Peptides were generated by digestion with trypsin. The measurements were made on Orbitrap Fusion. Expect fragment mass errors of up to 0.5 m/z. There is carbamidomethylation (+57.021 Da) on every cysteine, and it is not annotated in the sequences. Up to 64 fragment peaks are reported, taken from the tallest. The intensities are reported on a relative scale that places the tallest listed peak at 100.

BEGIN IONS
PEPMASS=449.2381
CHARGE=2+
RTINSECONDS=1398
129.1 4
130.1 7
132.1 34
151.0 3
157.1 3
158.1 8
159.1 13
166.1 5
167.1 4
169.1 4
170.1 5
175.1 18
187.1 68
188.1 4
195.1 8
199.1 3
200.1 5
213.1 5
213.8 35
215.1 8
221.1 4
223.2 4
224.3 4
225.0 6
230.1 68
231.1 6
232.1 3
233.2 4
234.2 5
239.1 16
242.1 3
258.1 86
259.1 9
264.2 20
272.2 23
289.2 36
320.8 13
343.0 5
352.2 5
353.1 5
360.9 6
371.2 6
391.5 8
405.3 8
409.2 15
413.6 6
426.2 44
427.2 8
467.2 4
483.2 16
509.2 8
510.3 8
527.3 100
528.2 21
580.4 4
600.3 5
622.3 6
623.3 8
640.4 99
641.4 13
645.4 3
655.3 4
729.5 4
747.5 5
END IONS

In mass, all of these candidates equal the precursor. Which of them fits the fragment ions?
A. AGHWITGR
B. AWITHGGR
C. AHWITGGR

Best fit: B
Matched b and y ions by option: 5 for A, 12 for B and 5 for C.

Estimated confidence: 99%
Explained peaks: 527.3 y5, 640.4 y6, 258.1 b2, 230.1 a2, 426.2 y4, 289.2 y3, 213.8 y4++, 272.2 y3-NH3, 528.2 y5 M+1, 264.2 y5++, 175.1 y1, 409.2 y4-NH3, 159.1 Imm-W, 641.4 y6 M+1, 320.8 y6++, 509.2 y5-H2O, 215.1 y2-NH3, 623.3 y6-NH3, 158.1 y1-NH3, 427.2 y4 M+1, 371.2 b3, 622.3 y6-H2O, 157.1 y1-H2O, 232.1 y2